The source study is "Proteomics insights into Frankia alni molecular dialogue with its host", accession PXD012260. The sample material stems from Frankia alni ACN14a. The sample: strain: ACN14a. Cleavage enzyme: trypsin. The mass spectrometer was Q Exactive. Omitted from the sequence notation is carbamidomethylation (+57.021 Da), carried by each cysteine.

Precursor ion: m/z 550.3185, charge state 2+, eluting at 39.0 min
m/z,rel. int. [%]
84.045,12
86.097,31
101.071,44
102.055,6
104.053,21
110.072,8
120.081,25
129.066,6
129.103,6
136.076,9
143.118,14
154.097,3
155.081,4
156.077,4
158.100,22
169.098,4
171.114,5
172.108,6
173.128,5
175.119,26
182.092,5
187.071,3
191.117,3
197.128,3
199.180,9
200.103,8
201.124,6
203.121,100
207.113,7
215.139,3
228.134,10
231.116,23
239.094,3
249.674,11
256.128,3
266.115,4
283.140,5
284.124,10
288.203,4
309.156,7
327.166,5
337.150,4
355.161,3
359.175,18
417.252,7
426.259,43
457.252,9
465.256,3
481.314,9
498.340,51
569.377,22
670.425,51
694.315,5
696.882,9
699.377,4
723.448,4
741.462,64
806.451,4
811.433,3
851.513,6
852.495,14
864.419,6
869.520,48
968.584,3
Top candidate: MVQATAPLLR
Probability: 99%
Also possible: n/a
Modified residues: none; Elemental formula: C48H86N14O13S; Precursor mass error: +0.5 ppm; Matched intensity: 70%; Backbone bonds with an ion: 8 of 9; Observed mass: 1098.622 Da
Marked peaks:
175.12	y1 +R
288.20	y2 +L
498.34	y4 +PL
569.38	y5 +A
670.43	y6 +T
741.46	y7 +A
869.52	y8 +Q
968.58	y9 +V
231.12	b2 +MV
359.18	b3 +Q
481.31	y4-NH3
723.45	y7-H2O
851.51	y8-H2O
852.50	y8-NH3
426.26	y8-H2O^2+
203.12	a2
169.10	internal AP
172.11	internal QA-CO
200.10	internal QA
228.13	internal VQ
84.05	imm(Q-NH3)
86.10	imm(L/I)
101.07	imm(Q)
104.05	imm(M)